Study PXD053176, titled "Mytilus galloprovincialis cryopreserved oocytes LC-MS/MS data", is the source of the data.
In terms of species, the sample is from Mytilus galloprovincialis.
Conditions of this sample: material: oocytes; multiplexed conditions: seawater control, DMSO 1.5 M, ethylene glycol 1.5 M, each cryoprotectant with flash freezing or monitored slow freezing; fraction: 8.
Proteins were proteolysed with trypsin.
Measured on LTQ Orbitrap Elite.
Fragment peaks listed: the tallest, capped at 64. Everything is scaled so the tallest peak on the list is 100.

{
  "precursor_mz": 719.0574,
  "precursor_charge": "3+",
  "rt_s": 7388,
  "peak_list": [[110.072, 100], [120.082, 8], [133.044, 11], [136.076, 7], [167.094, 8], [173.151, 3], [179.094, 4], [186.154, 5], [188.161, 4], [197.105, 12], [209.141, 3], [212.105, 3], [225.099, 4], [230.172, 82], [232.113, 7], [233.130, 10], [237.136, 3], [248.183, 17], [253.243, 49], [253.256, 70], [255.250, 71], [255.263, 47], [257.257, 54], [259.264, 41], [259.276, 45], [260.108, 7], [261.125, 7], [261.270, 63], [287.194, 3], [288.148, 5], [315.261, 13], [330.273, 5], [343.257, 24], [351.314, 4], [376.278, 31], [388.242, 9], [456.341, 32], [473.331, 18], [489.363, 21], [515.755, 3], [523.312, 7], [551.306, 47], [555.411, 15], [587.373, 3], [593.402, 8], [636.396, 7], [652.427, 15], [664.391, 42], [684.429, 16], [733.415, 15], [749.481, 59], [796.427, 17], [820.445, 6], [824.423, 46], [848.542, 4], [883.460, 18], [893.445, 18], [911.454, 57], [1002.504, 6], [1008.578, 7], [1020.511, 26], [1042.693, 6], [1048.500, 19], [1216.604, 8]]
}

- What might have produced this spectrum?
  [+229.1629]-GTYLC[+57.0215]SHVC[+57.0215]VPYLK[+229.1629] (prob. 0.99)

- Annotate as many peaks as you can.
  376.278 y1, 489.363 y2, 652.427 y3, 749.481 y4, 848.542 y5, 1008.578 y6, 287.194 b1, 388.242 b2, 551.306 b3, 664.391 b4, 824.423 b5, 911.454 b6, 893.445 b6-18, 515.755 b7-18^2+, 523.312 a3, 636.396 a4, 796.427 a5, 883.460 a6, 110.072 immonium H, 133.044 immonium C(cam), 136.076 immonium Y, 230.172 tag ion

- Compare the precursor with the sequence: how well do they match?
  Error in ppm: +6.1 (calculated m/z 719.0530).

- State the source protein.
  Hydroxysteroid dehydrogenase-like protein 2 (MGAL_10B011465, A0A8B6BVE0), residues 128 to 141.